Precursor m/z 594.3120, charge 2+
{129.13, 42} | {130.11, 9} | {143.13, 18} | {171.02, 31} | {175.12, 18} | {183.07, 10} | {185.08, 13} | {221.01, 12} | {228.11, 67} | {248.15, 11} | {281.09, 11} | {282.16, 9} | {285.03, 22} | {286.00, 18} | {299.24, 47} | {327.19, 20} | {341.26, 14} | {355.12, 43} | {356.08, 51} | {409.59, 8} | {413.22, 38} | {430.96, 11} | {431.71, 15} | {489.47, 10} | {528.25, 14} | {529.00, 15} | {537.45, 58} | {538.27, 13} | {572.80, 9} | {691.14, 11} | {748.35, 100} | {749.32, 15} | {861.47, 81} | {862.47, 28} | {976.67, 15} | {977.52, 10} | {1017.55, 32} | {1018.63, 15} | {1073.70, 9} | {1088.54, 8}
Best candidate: VAGVLGYDHTR
Match probability: 0.99
Close rivals: none close
PTMs: none | Chemical formula: C52H82N16O16 | Precursor error: -0.0 ppm | Intensity explained: 56% | Backbone bonds with an ion: 8 of 10 | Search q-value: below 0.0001 | Protein: Glucosidase (MSMEG_0502, A0QPS6) | Organism: Mycolicibacterium smegmatis | Neutral mass: 1186.609 Da | Order not fixed by the main ion series: G6-Y7, H9-T10
Fragment ions:
- a2, 143.13
- b2, 171.02
- y1, 175.12
- b3, 228.11
- a4, 299.24
- b4, 327.19
- y3, 413.22
- y7(2+), 431.71
- y4, 528.25
- y6, 748.35
- y6+i, 749.32
- y7, 861.47
- y7+i, 862.47
- y9, 1017.55
- y9+i, 1018.63
- y10, 1088.54

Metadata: Species of origin: Mycolicibacterium smegmatis. Recorded for this sample: material: whole cells; medium: Middlebrook 7H9; time: mid-exponential phase (OD600 0.8); genotype: nagA deletion mutant. The digest was prepared with trypsin. Instrument: Orbitrap Fusion. Low-resolution MS/MS; allow 0.5 m/z on fragment masses.